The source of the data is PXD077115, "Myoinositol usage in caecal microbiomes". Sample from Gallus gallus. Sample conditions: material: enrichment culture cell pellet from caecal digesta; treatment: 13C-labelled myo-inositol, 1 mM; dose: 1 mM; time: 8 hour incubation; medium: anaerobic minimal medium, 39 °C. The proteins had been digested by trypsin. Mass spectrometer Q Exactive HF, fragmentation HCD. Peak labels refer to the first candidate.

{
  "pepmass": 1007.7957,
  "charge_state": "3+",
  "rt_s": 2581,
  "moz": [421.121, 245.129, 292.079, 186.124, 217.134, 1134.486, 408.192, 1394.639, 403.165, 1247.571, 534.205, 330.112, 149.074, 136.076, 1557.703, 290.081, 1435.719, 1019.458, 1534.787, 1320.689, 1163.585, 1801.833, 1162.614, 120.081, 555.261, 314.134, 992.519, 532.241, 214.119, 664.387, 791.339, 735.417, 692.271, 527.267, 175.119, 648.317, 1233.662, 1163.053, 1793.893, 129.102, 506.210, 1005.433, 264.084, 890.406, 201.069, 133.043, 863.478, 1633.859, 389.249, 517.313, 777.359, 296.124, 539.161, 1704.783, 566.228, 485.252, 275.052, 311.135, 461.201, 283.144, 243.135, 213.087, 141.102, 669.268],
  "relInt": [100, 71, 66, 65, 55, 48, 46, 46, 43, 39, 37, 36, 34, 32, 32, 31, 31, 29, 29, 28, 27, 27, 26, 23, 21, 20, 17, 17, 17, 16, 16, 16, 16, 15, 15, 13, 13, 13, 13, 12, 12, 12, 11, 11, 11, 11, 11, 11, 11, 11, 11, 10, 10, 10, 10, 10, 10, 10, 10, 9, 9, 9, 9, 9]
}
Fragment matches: 389.249 [y3+] | 517.313 [y4+] | 664.387 [y5+] | 735.417 [y6+] | 863.478 [y7+] | 992.519 [y8+] | 1162.614 [y10+] | 1233.662 [y11+] | 1320.689 [y12+] | 1435.719 [y13+] | 1534.787 [y14+] | 1633.859 [y15+] | 1793.893 [y16+] | 1163.053 [y21++] | 292.079 [b2+] | 421.121 [b3+] | 534.205 [b4+] | 129.102 [y1-H2O+] | 264.084 [a2+] | 506.210 [a4+] | 296.124 [PDT-H2O internal] | 314.134 [PDT internal] | 403.165 [C(cam)EL internal] | 461.201 [PDTF internal] | 532.241 [PDTFA internal] | 566.228 [C(cam)ELY internal] | 692.271 [PDTFAC(cam) internal] | 120.081 [imm(F)] | 133.043 [imm(C(cam))] | 136.076 [imm(Y)]
Putative peptide: MC(cam)ELYPDTFAC(cam)VVDSAGIEQAFQNKK
P(correct): 99%
Formula: C131H201N33O43S3 | Calculated mass: 3020.3718 Da | Explained intensity: 45% | Cleavages seen: 17 of 25 | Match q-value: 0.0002 | From protein: Dipeptidase (DPEP1, A0A8V0XR67) | Protein positions: 220-245 | Organism: Gallus gallus
Probable co-eluting peptide: NVPFYFIDNQEYFYR (2+, m/z 1007.97): 175.119 [y1+] | 214.119 [b2+] | 485.252 [y3+] | 648.317 [y4+] | 777.359 [y5+] | 1019.458 [y7+] | 1134.486 [y8+] | 1247.571 [y9+] | 1394.639 [y10+] | 1557.703 [y11+] | 1801.833 [y13+]